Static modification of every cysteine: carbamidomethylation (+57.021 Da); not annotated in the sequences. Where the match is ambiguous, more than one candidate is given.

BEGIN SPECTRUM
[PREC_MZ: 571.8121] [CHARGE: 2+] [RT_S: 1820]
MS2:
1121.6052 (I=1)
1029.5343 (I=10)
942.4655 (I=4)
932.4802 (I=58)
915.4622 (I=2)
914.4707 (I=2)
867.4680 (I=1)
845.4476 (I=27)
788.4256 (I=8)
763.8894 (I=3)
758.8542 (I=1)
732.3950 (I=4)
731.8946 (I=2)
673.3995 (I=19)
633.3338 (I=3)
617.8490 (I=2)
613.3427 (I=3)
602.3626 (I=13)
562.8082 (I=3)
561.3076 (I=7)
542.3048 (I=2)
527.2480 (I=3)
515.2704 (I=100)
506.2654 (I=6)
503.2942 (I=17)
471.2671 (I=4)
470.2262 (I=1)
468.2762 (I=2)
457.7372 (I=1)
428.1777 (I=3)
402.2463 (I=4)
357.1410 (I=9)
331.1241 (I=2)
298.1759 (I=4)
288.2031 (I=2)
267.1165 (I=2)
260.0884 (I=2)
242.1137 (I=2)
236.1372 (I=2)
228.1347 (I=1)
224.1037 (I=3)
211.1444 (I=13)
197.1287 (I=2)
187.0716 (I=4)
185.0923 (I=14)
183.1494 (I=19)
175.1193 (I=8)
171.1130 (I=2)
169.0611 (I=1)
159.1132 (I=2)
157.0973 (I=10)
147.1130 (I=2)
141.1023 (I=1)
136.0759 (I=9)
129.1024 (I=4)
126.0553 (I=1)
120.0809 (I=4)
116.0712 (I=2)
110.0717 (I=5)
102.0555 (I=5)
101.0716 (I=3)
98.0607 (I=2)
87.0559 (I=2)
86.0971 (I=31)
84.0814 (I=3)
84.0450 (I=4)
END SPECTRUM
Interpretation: LPSGDAVTNIR
Confidence in the match: 0.99
Other candidates: none found
Modifications: none
Calculated mass: 1141.6091 Da
Matched intensity: 81%
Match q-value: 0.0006
Observed mass: 1141.610 Da
Residues the ladder does not order: none
Peaks accounted for: y1 = 175.12, y2 = 288.20, y3 = 402.25, y4 = 503.29, y5 = 602.36, y6 = 673.40, y7 = 788.43, y8 = 845.45, y9 = 932.48, y10 = 1029.53, y10++ = 515.27, b2 = 211.14, b3 = 298.18, b5 = 470.23, y9-H2O = 914.47, y9-NH3 = 915.46, y9-H2O++ = 457.74, y10-H2O++ = 506.27, a2 = 183.15, precursor-H2O++ = 562.81, PS-CO internal = 157.10, AV internal = 171.11, PS internal = 185.09, DA internal = 187.07, PSG-H2O internal = 224.10, NI internal = 228.13, PSG internal = 242.11, SGD internal = 260.09, SGDA internal = 331.12, PSGD internal = 357.14, PSGDA internal = 428.18, PSGDAV internal = 527.25, immonium L/I = 86.10, immonium N = 87.06

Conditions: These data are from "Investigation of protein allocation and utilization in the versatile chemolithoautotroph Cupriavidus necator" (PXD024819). Sample origin: Cupriavidus necator H16. The sample: strain: H16 (DSM 428); genome: GCA_000009285.2; material: whole cells; setting: chemostat steady state; medium: minimal medium, ammonium limitation (fructose carbon source); dilution rate: 0.20 per hour. Enzyme: trypsin. Spectra were acquired by HCD fragmentation; the instrument was Q Exactive HF.